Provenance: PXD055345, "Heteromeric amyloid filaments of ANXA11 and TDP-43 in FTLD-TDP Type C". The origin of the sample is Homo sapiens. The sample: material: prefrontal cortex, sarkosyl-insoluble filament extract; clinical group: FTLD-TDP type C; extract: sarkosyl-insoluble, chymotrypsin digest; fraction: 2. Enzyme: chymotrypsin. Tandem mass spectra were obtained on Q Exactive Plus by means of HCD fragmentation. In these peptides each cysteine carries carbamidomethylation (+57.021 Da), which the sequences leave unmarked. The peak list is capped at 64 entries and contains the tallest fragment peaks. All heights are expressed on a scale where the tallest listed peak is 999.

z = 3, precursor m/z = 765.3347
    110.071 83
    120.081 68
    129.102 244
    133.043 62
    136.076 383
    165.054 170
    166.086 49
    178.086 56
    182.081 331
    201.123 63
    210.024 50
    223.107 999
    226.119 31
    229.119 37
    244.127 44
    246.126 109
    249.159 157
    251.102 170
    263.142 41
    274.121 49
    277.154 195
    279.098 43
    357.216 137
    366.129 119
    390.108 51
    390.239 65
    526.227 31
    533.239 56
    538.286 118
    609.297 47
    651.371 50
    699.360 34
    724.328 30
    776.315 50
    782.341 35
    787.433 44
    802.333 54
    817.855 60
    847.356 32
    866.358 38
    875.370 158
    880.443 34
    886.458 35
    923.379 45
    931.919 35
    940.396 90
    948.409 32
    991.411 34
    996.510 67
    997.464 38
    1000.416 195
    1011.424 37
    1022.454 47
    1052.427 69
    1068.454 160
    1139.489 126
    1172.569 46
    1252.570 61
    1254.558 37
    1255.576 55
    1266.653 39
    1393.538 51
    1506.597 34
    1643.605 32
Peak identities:
y1 +Y 182.08
y4 +KDI 538.29
y5 +I 651.37
y7 +ND 880.44
y17^2+ 1022.45
b2 +SY 251.10
b3 +D 366.13
b7 776.32
b8 +F 923.38
b9 +E 1052.43
b14 1643.61
b17^2+ +IKD 1000.42
y2-H2O 277.15
b17-H2O^2+ 991.41
a2 223.11
int(DI-CO) 201.12
int(DI) 229.12
int(KD) 244.13
int(YD) 279.10
int(CND) 390.11
imm(H) 110.07
imm(F) 120.08
imm(C(cam)) 133.04
imm(Y) 136.08
Best hit: SYDATTHFETTCNDIKDIY 99%
PTMs: only the fixed ones | Chemical formula: C99H144N24O37S | Calculated monoisotopic mass: 2292.9845 Da | Error: -1.0 ppm | Share of listed intensity explained: 55% | Bonds covered: 10 of 18 | Source protein: Rab GDP dissociation inhibitor alpha (GDI1, P31150) | Residues: 403-421 | Species: Homo sapiens | Order not fixed by the main ion series: S1-Y2, A4-H7, T10-C12, N13-D14, K16-D17